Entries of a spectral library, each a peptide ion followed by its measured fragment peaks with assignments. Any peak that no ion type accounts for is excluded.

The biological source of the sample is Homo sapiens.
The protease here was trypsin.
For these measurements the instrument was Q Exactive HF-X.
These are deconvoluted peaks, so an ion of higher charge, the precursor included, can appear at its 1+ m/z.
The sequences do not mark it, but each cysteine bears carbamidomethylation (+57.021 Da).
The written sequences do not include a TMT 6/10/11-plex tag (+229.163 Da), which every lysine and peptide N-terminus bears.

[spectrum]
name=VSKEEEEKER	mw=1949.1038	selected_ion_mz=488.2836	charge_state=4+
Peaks
pico 102.055 intens. 19 [imm(E)]
pico 112.087 intens. 10 [imm(R-NH3)]
pico 158.093 intens. 9 [y1-NH3]
pico 175.120 intens. 64 [y1]
pico 230.171 intens. 100 [tag ion]
pico 301.245 intens. 9 [a1]
pico 329.240 intens. 13 [b1]
pico 661.421 intens. 12 [y3]
pico 773.531 intens. 17 [b3]
pico 790.464 intens. 15 [y4]
pico 874.580 intens. 9 [a4]
pico 902.574 intens. 19 [b4]
pico 919.506 intens. 19 [y5]
pico 1003.624 intens. 11 [a5]
pico 1031.618 intens. 32 [b5]
pico 1048.552 intens. 11 [y6]
pico 1132.666 intens. 11 [a6]
pico 1160.661 intens. 19 [b6]
pico 1289.706 intens. 11 [b7]
pico 1604.855 intens. 5 [y9-NH3]
pico 1618.967 intens. 11 [a8]
pico 1621.884 intens. 21 [y9]
pico 1646.963 intens. 19 [b8]
Assignment confidence: 99%

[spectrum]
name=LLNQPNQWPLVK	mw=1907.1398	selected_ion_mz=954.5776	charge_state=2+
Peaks
pico 159.092 intens. 15 [imm(W)]
pico 230.171 intens. 100 [tag ion]
pico 315.261 intens. 16 [a1]
pico 340.163 intens. 12 [internal NQP]
pico 343.256 intens. 30 [b1]
pico 376.277 intens. 56 [y1]
pico 456.340 intens. 16 [b2]
pico 475.346 intens. 13 [y2]
pico 570.384 intens. 19 [b3]
pico 670.448 intens. 10 [a4]
pico 685.484 intens. 44 [y4]
pico 698.443 intens. 23 [b4]
pico 871.564 intens. 7 [y5]
pico 909.539 intens. 4 [b6]
pico 1037.599 intens. 11 [b7]
pico 1195.688 intens. 5 [a8]
pico 1210.720 intens. 8 [y8]
pico 1223.677 intens. 5 [b8]
Assignment confidence: 99%

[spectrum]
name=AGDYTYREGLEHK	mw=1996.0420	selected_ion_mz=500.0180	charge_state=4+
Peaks
pico 102.055 intens. 14 [imm(E)]
pico 110.072 intens. 93 [imm(H)]
pico 136.076 intens. 49 [imm(Y)]
pico 230.171 intens. 100 [tag ion]
pico 273.213 intens. 5 [a1]
pico 358.230 intens. 6 [b2]
pico 376.277 intens. 94 [y1]
pico 473.257 intens. 52 [b3]
pico 513.336 intens. 58 [y2]
pico 624.368 intens. 11 [y3-H2O]
pico 636.317 intens. 6 [b4]
pico 737.369 intens. 8 [b5]
pico 1056.535 intens. 8 [b7]
pico 1157.581 intens. 8 [a8]
pico 1185.576 intens. 8 [b8]
pico 1214.602 intens. 12 [a9]
pico 1242.599 intens. 30 [b9]
pico 1260.691 intens. 6 [y8]
pico 1327.688 intens. 52 [a10]
pico 1355.685 intens. 14 [b10]
pico 1361.742 intens. 6 [y9]
pico 1456.731 intens. 38 [a11]
pico 1484.726 intens. 26 [b11]
pico 1696.848 intens. 4 [y12]
pico 1997.045 intens. 7 [p]
Assignment confidence: 99%

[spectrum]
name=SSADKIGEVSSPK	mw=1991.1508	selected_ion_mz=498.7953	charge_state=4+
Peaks
pico 102.055 intens. 13 [imm(E)]
pico 230.171 intens. 100 [tag ion]
pico 237.169 intens. 36 [y2^2+]
pico 317.204 intens. 5 [b1]
pico 376.277 intens. 64 [y1]
pico 473.329 intens. 78 [y2]
pico 544.330 intens. 5 [internal ADK]
pico 560.366 intens. 7 [y3]
pico 590.300 intens. 25 [b4]
pico 647.394 intens. 12 [y4]
pico 947.558 intens. 80 [b5]
pico 1032.648 intens. 24 [a6]
pico 1060.643 intens. 30 [b6]
pico 1117.664 intens. 47 [b7]
pico 1218.713 intens. 47 [a8]
pico 1246.708 intens. 95 [b8]
pico 1345.780 intens. 7 [b9]
pico 1414.799 intens. 14 [b10-H2O]
Assignment confidence: 99%

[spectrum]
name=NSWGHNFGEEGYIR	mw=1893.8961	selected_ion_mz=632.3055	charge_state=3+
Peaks
pico 102.055 intens. 8 [imm(E)]
pico 110.072 intens. 100 [imm(H)]
pico 120.081 intens. 22 [imm(F)]
pico 136.076 intens. 10 [imm(Y)]
pico 158.093 intens. 7 [y1-NH3]
pico 159.092 intens. 3 [imm(W)]
pico 175.119 intens. 28 [y1]
pico 187.072 intens. 4 [internal GE]
pico 230.171 intens. 54 [tag ion]
pico 252.111 intens. 2 [internal HN]
pico 271.177 intens. 7 [y2-NH3]
pico 344.214 intens. 5 [b1]
pico 403.252 intens. 2 [a2]
pico 431.247 intens. 8 [b2]
pico 463.229 intens. 5 [b6^2+]
pico 508.289 intens. 12 [y4]
pico 617.327 intens. 6 [b3]
pico 674.348 intens. 54 [b4]
pico 783.410 intens. 25 [a5]
pico 811.406 intens. 18 [b5]
pico 823.396 intens. 20 [y7]
pico 970.457 intens. 3 [y8]
pico 1084.509 intens. 11 [y9]
Assignment confidence: 99%